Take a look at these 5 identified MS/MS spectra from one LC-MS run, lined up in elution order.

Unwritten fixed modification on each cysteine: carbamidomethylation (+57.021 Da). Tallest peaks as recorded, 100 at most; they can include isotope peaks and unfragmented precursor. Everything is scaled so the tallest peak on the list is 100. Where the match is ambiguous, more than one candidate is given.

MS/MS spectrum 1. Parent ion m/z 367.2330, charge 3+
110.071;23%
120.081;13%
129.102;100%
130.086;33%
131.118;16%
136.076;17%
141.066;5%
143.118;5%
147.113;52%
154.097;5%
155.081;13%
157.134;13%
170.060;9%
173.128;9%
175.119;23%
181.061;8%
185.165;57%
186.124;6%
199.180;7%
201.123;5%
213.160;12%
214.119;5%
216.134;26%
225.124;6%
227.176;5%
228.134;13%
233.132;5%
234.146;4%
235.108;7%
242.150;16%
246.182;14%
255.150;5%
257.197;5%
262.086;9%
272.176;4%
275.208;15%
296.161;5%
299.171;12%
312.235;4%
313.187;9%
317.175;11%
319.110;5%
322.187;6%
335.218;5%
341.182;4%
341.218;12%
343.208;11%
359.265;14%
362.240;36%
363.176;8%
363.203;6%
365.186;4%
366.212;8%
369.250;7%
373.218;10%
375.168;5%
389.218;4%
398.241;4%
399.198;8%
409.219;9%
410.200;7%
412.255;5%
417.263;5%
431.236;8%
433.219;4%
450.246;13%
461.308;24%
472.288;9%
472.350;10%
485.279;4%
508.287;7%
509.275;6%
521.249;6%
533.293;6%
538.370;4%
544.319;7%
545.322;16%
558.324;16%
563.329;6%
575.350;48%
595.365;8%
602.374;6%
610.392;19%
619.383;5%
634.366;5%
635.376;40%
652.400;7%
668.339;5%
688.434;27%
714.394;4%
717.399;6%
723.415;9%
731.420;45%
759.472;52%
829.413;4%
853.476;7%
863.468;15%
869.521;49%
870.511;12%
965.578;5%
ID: VLQALNVSKK
Posterior probability: 0.99
Theoretical neutral mass: 1098.6761 Da
Fragment ions: 129.102 y1-H2O, 185.165 a2, 147.113 y1, 759.472 y7, 869.521 y8-H2O, 575.350 y5, 362.240 y3, 130.086 y1-NH3, 688.434 y6, 461.308 y4, 558.324 y5-NH3, 275.208 y2, 870.511 y8-NH3, 299.171 int(ALN), 341.218 b3, 213.160 b2, 313.187 int(LQA), 412.255 b4, 257.197 y2-H2O, 398.241 int(ALNV)

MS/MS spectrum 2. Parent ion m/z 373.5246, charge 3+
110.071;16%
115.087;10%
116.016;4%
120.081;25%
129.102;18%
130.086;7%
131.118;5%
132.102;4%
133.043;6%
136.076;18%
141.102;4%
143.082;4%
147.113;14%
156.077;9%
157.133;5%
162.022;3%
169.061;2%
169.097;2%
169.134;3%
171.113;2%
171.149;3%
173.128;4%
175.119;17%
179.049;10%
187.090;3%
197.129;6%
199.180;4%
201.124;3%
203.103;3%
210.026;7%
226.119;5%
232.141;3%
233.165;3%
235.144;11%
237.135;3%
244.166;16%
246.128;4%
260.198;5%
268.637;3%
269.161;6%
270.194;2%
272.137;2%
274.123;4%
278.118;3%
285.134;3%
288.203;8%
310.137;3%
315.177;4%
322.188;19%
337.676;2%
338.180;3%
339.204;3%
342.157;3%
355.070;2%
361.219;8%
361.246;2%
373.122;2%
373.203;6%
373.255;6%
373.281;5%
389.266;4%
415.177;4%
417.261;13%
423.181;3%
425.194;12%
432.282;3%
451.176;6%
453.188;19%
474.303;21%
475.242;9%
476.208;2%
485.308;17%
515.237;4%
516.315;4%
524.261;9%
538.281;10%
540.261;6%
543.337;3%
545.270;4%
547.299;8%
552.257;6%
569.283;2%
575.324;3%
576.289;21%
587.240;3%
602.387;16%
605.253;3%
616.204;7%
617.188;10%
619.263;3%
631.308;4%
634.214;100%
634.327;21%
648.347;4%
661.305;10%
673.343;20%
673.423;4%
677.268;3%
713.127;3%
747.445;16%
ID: RLFPEEDGR
Posterior probability: 0.90
Theoretical neutral mass: 1117.5516 Da
Fragment ions: 120.081 immonium F, 322.188 b5²⁺, 175.119 y1, 417.261 b3, 425.194 y7²⁺, 389.266 a3, 232.141 y2, 587.240 y5-H2O, 605.253 y5, 270.194 b2, 476.208 y4

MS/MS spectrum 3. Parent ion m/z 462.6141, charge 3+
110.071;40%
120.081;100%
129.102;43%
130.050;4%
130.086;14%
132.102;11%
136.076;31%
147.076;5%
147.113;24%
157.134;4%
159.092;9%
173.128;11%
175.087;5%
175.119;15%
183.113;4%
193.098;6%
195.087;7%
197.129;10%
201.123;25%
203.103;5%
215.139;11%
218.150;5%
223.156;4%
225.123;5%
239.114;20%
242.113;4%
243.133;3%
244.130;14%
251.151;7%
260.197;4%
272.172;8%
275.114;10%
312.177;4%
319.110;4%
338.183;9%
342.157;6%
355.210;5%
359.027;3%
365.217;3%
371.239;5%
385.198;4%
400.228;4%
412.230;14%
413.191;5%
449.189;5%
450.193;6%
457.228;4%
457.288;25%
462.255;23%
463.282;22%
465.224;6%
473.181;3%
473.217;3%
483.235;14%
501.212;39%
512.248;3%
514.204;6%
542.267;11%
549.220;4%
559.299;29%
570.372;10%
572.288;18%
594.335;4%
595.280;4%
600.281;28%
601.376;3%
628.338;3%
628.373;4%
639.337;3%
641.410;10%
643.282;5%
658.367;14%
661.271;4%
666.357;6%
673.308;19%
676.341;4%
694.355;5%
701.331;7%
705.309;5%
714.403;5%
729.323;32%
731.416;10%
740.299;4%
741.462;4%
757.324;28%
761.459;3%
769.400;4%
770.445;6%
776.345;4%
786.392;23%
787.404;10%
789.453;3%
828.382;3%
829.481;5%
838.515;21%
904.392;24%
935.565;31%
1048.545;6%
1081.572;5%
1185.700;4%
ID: LSHLPPLDRPLK
Posterior probability: 0.99
Theoretical neutral mass: 1384.8191 Da
Fragment ions: 129.102 y1-H2O, 110.071 immonium H, 935.565 y8, 201.123 b2, 147.113 y1, 838.515 y7, 130.086 y1-NH3, 173.128 a2, 338.183 b3, 183.113 b2-H2O, 741.462 y6, 1185.700 y10, 260.197 y2, 628.373 y5

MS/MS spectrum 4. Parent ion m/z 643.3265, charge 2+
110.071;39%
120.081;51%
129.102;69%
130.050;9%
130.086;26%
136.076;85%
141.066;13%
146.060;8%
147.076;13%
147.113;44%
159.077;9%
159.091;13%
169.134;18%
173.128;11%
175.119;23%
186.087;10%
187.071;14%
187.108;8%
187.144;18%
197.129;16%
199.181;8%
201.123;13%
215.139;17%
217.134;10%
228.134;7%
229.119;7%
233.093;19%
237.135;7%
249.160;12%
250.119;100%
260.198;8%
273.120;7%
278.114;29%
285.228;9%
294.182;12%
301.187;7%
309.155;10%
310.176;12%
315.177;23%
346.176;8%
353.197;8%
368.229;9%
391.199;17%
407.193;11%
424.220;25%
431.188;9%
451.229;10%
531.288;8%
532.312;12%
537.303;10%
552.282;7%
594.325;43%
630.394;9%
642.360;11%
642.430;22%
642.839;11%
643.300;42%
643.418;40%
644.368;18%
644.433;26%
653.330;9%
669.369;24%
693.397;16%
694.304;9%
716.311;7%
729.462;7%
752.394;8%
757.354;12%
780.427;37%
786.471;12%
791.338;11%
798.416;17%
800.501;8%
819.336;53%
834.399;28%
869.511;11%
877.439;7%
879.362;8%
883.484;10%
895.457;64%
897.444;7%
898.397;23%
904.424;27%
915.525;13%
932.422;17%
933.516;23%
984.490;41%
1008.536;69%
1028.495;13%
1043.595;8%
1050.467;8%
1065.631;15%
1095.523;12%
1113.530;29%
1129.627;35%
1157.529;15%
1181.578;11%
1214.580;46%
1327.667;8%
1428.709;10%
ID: NYLDSVGLNYK
Posterior probability: 0.99
Theoretical neutral mass: 1284.6350 Da
Fragment ions: 250.119 a2, 136.076 immonium Y, 1008.536 y9, 129.102 y1-H2O, 895.457 y8, 147.113 y1, 594.325 y5, 780.427 y7, 278.114 b2, 130.086 y1-NH3, 424.220 y3, 391.199 b3, 693.397 y6, 310.176 y2, 407.193 y3-NH3, 537.303 y4, 877.439 y8-H2O
Apparently also in the isolation window: NANTHVSNGPFTLTEWEHNASIK, 4+, precursor 642.56. Ions: 186.087 b2, 260.198 y2, 532.312 y5, 669.369 y6, 798.416 y7, 984.490 y8, 1113.530 y9, 1214.580 y10, 1327.667 y11, 1428.709 y12

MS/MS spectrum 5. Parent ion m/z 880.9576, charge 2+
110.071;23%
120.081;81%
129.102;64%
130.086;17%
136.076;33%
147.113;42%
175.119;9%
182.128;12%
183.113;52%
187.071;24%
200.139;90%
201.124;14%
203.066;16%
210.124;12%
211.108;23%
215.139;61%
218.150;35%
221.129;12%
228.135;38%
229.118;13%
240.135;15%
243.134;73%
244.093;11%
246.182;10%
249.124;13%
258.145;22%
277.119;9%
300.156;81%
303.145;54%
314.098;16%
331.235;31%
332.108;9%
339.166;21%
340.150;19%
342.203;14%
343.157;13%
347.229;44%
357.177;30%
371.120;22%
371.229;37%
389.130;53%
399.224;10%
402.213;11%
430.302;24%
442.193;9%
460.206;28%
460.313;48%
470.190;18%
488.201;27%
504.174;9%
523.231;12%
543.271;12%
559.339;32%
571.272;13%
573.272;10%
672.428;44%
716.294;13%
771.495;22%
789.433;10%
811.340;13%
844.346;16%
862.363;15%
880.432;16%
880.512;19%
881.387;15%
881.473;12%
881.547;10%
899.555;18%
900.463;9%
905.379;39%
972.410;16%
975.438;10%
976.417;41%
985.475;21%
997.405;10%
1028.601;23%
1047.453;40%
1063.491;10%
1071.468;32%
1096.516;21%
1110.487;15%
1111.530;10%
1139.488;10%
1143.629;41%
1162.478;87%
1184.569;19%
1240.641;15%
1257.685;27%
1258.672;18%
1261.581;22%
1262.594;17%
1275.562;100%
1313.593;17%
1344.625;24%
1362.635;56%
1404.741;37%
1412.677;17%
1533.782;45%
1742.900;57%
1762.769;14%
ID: QVEFNDEQVIEVLAK
Posterior probability: 0.99
Theoretical neutral mass: 1759.8992 Da
Fragment ions: 200.139 a2, 120.081 immonium F, 129.102 y1-H2O, 1533.782 y13, 672.428 y6, 147.113 y1, 1143.629 y10, 228.135 b2, 1404.741 y12, 218.150 y2, 1071.468 b9-H2O, 331.235 y3, 357.177 b3, 430.302 y4, 1028.601 y9, 211.108 b2-NH3, 771.495 y7, 339.166 b3-H2O, 1184.569 b10-H2O, 340.150 b3-NH3, 899.555 y8, 1412.677 b12-H2O, 130.086 y1-NH3, 1313.593 b11-H2O, 972.410 b8-H2O, 844.346 b7-H2O, 862.363 b7, 1240.641 y11-NH3, 201.124 y2-NH3, 342.203 int(VIE), 716.294 b6-NH3, 210.124 b2-H2O

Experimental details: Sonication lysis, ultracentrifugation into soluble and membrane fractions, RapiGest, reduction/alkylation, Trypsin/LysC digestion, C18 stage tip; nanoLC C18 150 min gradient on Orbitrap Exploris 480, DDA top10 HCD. Proteolytic enzyme: trypsin. Spectra from Orbitrap Exploris 480.